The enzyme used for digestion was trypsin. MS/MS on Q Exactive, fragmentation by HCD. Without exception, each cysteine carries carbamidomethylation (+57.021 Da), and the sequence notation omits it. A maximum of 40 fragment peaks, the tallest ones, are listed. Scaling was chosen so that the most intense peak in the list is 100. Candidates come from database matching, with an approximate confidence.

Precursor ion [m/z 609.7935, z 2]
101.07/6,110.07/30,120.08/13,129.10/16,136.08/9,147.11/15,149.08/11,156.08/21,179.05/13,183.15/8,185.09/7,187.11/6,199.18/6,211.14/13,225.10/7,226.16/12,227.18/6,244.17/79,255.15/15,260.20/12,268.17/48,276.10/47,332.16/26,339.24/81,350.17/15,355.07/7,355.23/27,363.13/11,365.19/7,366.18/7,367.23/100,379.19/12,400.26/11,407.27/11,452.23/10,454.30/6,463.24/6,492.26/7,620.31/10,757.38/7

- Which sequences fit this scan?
  HSNIPAHVSPC [high, 90%]

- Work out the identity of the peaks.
  y2+ (276.10), imm H (110.07), y1+ (179.05), b7++ (379.19), y3+ (363.13), b4+ (452.23), b6+ (620.31), b2+ (225.10), internal PAHVS (492.26), b7+ (757.38), b9-H2O++ (463.24)

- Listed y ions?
  y1, y2 and y3.

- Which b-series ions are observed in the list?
  b2, b4, b6 and b7.